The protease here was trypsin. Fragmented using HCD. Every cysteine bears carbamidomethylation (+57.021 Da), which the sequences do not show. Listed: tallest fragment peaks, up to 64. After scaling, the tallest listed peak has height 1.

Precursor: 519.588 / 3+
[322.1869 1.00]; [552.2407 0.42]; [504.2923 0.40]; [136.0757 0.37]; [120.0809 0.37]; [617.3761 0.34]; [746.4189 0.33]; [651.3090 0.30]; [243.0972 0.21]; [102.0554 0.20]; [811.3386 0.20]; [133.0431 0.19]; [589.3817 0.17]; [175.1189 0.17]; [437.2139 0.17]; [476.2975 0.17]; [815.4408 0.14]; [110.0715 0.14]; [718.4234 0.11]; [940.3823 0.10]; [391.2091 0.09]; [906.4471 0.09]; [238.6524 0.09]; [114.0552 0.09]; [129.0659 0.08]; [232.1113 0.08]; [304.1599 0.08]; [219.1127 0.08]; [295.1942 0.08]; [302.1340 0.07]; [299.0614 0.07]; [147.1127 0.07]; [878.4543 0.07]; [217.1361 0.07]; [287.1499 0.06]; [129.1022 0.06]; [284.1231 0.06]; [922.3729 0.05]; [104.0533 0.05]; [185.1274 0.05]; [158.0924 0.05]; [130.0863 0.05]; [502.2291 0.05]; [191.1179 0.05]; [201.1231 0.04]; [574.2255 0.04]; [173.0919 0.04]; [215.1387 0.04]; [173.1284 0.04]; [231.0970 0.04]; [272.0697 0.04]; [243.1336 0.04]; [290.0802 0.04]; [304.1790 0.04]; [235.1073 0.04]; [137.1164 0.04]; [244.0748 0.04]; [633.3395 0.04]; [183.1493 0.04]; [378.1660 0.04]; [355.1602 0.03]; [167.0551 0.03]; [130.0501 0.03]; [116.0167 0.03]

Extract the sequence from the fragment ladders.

The precursor appears at m/z 519.588 with charge 3+; its neutral mass is 1555.742 Da.

y ladder (C-terminus first), start = water + proton (19.018):
y1 175.1189: +156.1011 = R
y2 322.1869: +147.0680 = F
y3 437.2139: +115.0270 = D
y4 552.2407: +115.0268 = D
y5 651.3090: +99.0683 = V
y6 811.3386: +160.0296 = C(+57.02)
y7 940.3823: +129.0437 = E
Subtract the last y ion from the whole peptide (MH+): 616.37 = a stretch that the mass alone does not identify

From the N-terminus, the b series, with one proton (1.007) as its origin:
b2 304.1790: +303.1717 = a gap (could be F + R, in either order)
b3 391.2091: +87.0301 = S
b4 504.2923: +113.0832 = L/I
b5 617.3761: +113.0838 = L/I
b6 746.4189: +129.0428 = E
b7 906.4471: +160.0282 = C(+57.02)

So far the sequence reads (303.1717 Da)SLLECVDDFR, with masses in place of the unread parts. Mass does not tell L from I, so L stands for either.

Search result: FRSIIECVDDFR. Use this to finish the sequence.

Gap 303.1717 -> FR (303.170)
Whole peptide: calculated 1555.745 Da, measured 1555.742.

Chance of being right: 99%
Peak annotations: 175.1189 (y(1)); 322.1869 (y(2)); 437.2139 (y(3)); 219.1127 (y(3) 2+); 552.2407 (y(4)); 651.3090 (y(5)); 811.3386 (y(6)); 940.3823 (y(7)); 304.1790 (b(2)); 391.2091 (b(3)); 504.2923 (b(4)); 617.3761 (b(5)); 746.4189 (b(6)); 906.4471 (b(7)); 158.0924 (y(1)-NH3); 922.3729 (y(7)-H2O); 287.1499 (b(2)-NH3); 476.2975 (a(4)); 589.3817 (a(5)); 718.4234 (a(6)); 878.4543 (a(7)); 173.1284 (internal SI-CO); 201.1231 (internal SI); 215.1387 (internal IE-CO); 243.1336 (internal IE); 272.0697 (internal EC-H2O); 290.0802 (internal EC); 502.2291 (internal IECV); 102.0554 (immonium E); 120.0809 (immonium F); 133.0431 (immonium C(cam))